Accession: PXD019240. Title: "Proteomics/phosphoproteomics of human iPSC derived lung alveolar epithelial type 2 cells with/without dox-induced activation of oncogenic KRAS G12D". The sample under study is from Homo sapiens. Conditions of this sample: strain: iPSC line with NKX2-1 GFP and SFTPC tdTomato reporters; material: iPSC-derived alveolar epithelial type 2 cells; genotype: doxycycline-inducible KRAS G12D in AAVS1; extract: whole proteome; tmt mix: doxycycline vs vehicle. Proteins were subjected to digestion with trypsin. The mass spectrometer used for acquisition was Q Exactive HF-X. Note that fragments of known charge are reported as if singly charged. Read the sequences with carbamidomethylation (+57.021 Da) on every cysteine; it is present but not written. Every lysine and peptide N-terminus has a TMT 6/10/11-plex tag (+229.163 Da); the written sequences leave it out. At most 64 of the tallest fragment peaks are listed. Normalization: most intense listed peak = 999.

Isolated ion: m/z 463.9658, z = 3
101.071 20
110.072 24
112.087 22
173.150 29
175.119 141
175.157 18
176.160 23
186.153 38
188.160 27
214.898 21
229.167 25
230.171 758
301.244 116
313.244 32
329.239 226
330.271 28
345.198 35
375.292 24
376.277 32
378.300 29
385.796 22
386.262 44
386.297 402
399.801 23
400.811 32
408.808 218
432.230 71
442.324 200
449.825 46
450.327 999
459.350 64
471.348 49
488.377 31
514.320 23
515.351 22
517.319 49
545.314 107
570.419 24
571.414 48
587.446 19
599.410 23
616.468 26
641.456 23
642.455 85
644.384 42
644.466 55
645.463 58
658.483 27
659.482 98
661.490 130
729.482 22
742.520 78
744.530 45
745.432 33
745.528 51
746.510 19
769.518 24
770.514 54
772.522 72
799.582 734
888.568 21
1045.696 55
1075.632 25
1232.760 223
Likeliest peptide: DSLVTLKR
How sure: good, 90%
PTMs: only the fixed ones; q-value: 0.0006
Interpreted peaks: immonium R-NH3 112.087, y1 175.119, cleaved tag 230.171, b1 345.198, b2 432.230, y2-NH3 515.351, a3 517.319, b3 545.314, b4 644.384, y3 645.463, y4-NH3 729.482, b5 745.432, y4 746.510, y7 1045.696